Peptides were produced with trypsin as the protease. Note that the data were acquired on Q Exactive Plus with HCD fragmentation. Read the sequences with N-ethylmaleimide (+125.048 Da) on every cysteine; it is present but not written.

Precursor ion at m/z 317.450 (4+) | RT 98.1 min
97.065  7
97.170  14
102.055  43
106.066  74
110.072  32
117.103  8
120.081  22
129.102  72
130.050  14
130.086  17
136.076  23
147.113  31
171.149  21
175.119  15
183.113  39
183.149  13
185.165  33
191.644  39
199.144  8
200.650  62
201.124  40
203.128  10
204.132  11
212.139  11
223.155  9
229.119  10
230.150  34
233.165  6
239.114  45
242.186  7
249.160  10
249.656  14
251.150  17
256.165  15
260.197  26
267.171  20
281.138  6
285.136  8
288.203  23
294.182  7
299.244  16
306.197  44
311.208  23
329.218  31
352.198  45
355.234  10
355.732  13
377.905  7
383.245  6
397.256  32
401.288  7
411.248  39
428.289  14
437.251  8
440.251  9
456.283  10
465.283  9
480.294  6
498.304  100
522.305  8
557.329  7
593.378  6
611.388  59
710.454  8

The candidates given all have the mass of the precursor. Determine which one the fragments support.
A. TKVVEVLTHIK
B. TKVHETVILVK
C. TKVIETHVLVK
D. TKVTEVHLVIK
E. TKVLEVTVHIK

Choice A, TKVVEVLTHIK.

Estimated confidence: 99%
Fragment matches:
102.055  imm. E
110.072  imm. H
129.102  y1-H2O
130.086  y1-NH3
147.113  y1
212.139  b2-H2O
230.150  b2
242.186  y2-H2O
249.656  y4++
260.197  y2
306.197  y5++
311.208  b3-H2O
329.218  b3
352.198  LTH internal
355.732  y6++
397.256  y3
411.248  y7-H2O++
428.289  b4
456.283  KVVE internal
465.283  LTHI internal
480.294  y4-H2O
498.304  y4
557.329  b5
593.378  y5-H2O
611.388  y5
710.454  y6